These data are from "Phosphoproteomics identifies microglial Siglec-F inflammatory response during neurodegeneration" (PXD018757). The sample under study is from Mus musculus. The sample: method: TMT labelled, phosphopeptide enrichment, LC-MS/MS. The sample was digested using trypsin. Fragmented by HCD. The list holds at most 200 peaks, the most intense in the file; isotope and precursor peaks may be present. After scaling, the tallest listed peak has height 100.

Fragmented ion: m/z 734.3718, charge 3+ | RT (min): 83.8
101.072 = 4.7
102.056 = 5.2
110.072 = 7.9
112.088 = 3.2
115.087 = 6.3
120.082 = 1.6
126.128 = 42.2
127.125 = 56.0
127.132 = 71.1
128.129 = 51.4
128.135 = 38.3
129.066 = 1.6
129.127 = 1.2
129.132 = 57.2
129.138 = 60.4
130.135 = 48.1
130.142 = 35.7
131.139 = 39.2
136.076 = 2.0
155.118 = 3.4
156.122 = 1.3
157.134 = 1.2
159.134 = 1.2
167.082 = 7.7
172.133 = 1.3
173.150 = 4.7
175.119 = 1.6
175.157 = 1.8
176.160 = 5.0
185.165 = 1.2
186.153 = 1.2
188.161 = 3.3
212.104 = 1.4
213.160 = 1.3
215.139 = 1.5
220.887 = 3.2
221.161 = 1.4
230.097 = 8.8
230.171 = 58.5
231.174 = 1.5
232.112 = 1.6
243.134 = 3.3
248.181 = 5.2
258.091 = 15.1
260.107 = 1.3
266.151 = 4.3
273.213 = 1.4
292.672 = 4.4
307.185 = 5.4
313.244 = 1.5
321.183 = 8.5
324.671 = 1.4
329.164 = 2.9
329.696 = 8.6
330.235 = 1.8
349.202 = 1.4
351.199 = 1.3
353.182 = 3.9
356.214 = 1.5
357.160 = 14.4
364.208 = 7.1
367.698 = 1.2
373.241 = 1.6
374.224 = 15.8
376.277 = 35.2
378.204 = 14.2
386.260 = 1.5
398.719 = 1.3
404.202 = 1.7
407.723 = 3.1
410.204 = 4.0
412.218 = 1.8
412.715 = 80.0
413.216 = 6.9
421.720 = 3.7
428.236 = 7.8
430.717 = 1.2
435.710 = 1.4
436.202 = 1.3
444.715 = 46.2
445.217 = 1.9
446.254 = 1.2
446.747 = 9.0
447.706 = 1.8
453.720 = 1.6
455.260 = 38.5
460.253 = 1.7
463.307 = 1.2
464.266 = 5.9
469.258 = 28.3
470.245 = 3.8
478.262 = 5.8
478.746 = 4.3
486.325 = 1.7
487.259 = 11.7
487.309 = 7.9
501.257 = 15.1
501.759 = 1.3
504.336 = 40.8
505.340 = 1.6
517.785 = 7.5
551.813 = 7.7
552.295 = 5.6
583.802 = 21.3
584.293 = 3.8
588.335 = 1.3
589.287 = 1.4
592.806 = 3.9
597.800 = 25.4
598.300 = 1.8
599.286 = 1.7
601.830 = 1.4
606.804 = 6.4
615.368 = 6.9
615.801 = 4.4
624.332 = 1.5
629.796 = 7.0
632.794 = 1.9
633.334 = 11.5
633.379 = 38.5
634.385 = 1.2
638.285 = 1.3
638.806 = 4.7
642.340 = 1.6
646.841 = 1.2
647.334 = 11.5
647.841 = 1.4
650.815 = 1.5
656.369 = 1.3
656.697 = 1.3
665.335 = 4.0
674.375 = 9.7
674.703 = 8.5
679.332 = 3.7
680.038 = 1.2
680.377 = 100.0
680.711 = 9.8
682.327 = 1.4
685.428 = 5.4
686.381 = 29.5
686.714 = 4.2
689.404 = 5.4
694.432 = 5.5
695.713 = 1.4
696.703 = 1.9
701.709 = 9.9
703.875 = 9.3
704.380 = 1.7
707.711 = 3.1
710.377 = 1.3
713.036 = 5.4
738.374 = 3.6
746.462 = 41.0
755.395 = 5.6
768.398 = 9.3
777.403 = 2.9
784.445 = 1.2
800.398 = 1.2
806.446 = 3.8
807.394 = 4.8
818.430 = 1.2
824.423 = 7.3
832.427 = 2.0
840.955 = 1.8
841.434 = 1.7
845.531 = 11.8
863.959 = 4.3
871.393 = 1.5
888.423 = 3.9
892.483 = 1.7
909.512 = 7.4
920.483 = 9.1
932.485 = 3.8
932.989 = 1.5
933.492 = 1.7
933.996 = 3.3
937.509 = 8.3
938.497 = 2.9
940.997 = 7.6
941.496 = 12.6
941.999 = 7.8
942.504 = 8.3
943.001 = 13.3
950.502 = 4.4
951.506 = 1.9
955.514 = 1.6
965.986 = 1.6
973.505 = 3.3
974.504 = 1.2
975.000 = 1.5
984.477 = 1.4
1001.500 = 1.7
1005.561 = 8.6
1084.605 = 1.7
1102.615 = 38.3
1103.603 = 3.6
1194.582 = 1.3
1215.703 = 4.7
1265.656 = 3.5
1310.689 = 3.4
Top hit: (+229.16)-M(+15.99)DRGNS(+79.97)LPC(+57.02)VLEQK(+229.16) - almost certain
Modifications: a TMT 6/10/11-plex tag on the N-terminus, oxidation on M1, phosphorylation on S6, carbamidomethylation on C9 and a TMT 6/10/11-plex tag on K14; Molecular formula: C83[13C]8H156N23[15N]2O31PS2; Mass error: +6.7 ppm; Explained intensity: 52%; Bonds covered: 11 of 13; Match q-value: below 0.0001; Observed mass: 2200.094 Da; Residues the ladder does not order: M1-R3
Interpreted peaks: 376.277: y_1 +K(+229.16); 504.336: y_2 +Q; 633.379: y_3 +E; 746.462: y_4 +L; 845.531: y_5 +V; 1005.561: y_6 +C(+57.02); 1102.615: y_7 +P; 551.813: y_7(2+); 1215.703: y_8 +L; 324.671: b_3(2+) +(+229.16)-M(+15.99)DR; 353.182: b_4(2+) +G; 410.204: b_5(2+) +N; 486.325: y_2-18; 487.309: y_2-17; 615.368: y_3-18; 1084.605: y_7-18; 806.446: y_12-98(2+); 863.959: y_13-98(2+); 428.236: b_2-64; 888.423: b_6-98; 444.715: b_6-98(2+); 1001.500: b_7-98; 501.257: b_7-98(2+); 629.796: b_9-98(2+); 679.332: b_10-98(2+); 800.398: b_12-98(2+); 701.709: precursor-98(3+); 713.036: precursor-64(3+); 357.160: int PC(+57.02)V; 470.245: int LPC(+57.02)V; 599.286: int PC(+57.02)VLE; 101.072: imm(Q); 102.056: imm(E); 112.088: imm(R-17); 230.171: whole tag; 126.128: reporter ion; 127.125: reporter ion; 127.132: reporter ion; 128.129: reporter ion; 128.135: reporter ion; 129.127: reporter ion; 129.132: reporter ion; 129.138: reporter ion; 130.135: reporter ion; 130.142: reporter ion; 131.139: reporter ion; 231.174: whole tag iso1; 445.217: b_6-98(2+) iso1; 501.759: b_7-98(2+) iso1; 505.340: y_2 iso1; 634.385: y_3 iso1